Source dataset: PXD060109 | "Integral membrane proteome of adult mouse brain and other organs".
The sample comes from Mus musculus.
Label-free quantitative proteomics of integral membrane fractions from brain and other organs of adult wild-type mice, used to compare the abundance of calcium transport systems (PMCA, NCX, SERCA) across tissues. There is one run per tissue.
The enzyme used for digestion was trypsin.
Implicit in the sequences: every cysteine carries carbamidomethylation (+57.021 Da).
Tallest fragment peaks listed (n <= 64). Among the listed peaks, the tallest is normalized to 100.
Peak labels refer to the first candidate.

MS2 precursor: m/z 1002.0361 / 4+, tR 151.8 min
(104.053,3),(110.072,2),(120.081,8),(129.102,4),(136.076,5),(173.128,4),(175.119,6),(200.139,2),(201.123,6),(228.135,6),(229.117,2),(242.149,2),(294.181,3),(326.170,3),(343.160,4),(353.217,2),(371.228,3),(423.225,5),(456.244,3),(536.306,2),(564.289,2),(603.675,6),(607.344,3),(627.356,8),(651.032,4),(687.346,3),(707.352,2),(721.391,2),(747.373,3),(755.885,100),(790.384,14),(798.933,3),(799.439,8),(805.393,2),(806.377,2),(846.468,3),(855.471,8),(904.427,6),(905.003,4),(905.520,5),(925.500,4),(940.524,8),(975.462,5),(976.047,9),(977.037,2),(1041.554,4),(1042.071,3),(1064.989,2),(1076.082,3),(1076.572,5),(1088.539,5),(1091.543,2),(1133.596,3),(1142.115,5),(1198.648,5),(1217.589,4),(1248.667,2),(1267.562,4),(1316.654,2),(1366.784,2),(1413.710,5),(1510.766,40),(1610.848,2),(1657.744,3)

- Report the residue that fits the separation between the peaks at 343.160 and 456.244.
  The two peaks differ by 113.084; this matches leucine or isoleucine (L/I), residue mass 113.084.

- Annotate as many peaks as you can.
  y1: 175.119
y4: 564.289
y6: 790.384
y7: 904.427
y8: 975.462
y9: 1088.539
y10: 1217.589
y11: 1316.654
y12: 1413.710
y12++: 707.352
y13: 1510.766
y13++: 755.885
b2: 228.135
b3: 343.160
b4: 456.244
b8: 925.500
b11++: 627.356
b12: 1366.784
b14++: 798.933
b15++: 855.471
b16++: 905.003
b16+++: 603.675
b17++: 940.524
b18++: 976.047
b18+++: 651.032
b19++: 1041.554
b21++: 1142.115
b22++: 1198.648
b22+++: 799.439
y13-NH3++: 747.373
b15-H2O++: 846.468
b20-H2O++: 1076.082
b20-NH3++: 1076.572
b21-NH3++: 1133.596
a2: 200.139
int DI-CO: 201.123
int DI: 229.117
int VAA: 242.149
int VPP: 294.181
int PVE: 326.170
int LKE-H2O: 353.217
int LKE: 371.228
int PPVE: 423.225
int PPVEL: 536.306
int PPVELA: 607.344
Imm-M: 104.053
Imm-F: 120.081

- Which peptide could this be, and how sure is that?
  VQDIKNNLKEAIETIVAAMSNLVPPVELANPENQFR
Probability correct: 99%

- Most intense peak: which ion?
  For m/z 755.885, the assignment is y13++: the last 13 residues (PPVELANPENQFR), charge 2+.

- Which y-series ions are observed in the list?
  y1, y4, y6, y7, y8, y9, y10, y11, y12 and y13.